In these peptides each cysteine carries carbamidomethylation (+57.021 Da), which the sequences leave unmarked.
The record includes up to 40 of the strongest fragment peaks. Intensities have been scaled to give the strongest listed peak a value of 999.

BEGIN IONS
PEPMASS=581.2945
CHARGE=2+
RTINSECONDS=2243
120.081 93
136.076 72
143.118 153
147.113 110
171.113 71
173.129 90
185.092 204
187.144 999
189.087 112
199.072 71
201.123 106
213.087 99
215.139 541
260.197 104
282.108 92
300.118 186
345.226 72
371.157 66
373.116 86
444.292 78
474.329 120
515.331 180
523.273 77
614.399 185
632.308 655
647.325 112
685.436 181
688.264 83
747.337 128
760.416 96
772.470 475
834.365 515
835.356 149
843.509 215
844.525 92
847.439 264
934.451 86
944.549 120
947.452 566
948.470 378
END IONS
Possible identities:
1. TLISDPCDIK - very strong
Molecular formula: C49H84N12O18S
Calculated monoisotopic mass: 1160.5747 Da
Mass error: -0.2 ppm
Protein match: Protein arginine N-methyltransferase 3 (Prmt3, Q922H1)
Organism: Mus musculus
Precursor neutral mass: 1160.574 Da
Residues the ladder does not order: T1-L2, P6-D8
Fragment ions:
a2 187.14
y5 632.31
y8 947.45
b2 215.14
y7 834.37
DP-CO internal 185.09
SDP internal 300.12
y6 747.34
y1 147.11
IS internal 201.12
y2 260.20
DP internal 213.09
SDP-H2O internal 282.11
IS-CO internal 173.13
DPC internal 373.12
Likely interfering peptide: DTTASAVAVGLR/2 at m/z 580.82, with y3 345.23, y4 444.29, y5 515.33, y6 614.40, y7 685.44, y8 772.47, y9 843.51, y10 944.55

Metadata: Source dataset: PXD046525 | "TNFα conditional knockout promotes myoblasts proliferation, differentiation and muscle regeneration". Organism: Mus musculus. The peptides come from proteins digested with trypsin. Instrument used: Orbitrap Exploris 480. Fragmentation used: HCD.